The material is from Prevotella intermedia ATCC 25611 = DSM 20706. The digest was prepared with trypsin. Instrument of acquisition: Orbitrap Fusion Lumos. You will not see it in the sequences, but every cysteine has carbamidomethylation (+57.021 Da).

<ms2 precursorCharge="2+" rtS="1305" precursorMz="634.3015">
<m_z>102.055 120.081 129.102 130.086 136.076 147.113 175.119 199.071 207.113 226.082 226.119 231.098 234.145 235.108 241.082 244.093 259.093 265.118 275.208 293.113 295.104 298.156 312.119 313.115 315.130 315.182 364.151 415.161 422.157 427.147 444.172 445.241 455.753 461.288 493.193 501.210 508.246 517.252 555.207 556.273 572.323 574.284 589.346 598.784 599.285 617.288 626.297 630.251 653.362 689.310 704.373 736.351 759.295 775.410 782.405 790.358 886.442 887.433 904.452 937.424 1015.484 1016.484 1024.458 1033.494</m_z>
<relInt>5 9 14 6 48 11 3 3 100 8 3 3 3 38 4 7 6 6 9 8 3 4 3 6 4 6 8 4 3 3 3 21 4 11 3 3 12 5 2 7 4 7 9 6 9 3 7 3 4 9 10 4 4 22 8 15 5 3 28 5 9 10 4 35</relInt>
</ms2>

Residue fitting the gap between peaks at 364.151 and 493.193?
For a gap of 129.042, the match is glutamate (E), with residue mass 129.043.

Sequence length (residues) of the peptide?
Residues: 10.

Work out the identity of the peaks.
102.055 -> imm. E | 129.102 -> y1-H2O | 130.086 -> y1-NH3 | 136.076 -> imm. Y | 147.113 -> y1 | 207.113 -> a2 | 231.098 -> internal EE-CO | 235.108 -> b2 | 241.082 -> internal EE-H2O | 244.093 -> internal DQ | 259.093 -> internal EE | 265.118 -> internal YE-CO | 275.208 -> y2 | 293.113 -> internal YE | 315.130 -> internal ADQ | 315.182 -> internal WK | 364.151 -> b3 | 422.157 -> internal YEE | 444.172 -> internal EADQ | 461.288 -> y3 | 493.193 -> b4 | 501.210 -> internal ADQW | 508.246 -> y8-H2O++ | 517.252 -> y8++ | 572.323 -> y4-NH3 | 589.346 -> y4 | 598.784 -> y9++ | 704.373 -> y5 | 775.410 -> y6 | 886.442 -> y7-H2O | 887.433 -> y7-NH3 | 904.452 -> y7 | 1015.484 -> y8-H2O | 1016.484 -> y8-H2O 13C | 1033.494 -> y8

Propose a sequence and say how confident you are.
  AYEEADQWKK | very high, 99%

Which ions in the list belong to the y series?
y1, y2, y3, y4, y5, y6, y7, y8 and y9.

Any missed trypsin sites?
The count is 1, after K9.

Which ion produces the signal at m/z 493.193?
The peak at m/z 493.193 belongs to b4, i.e. the first 4 residues (AYEE), charge 1+.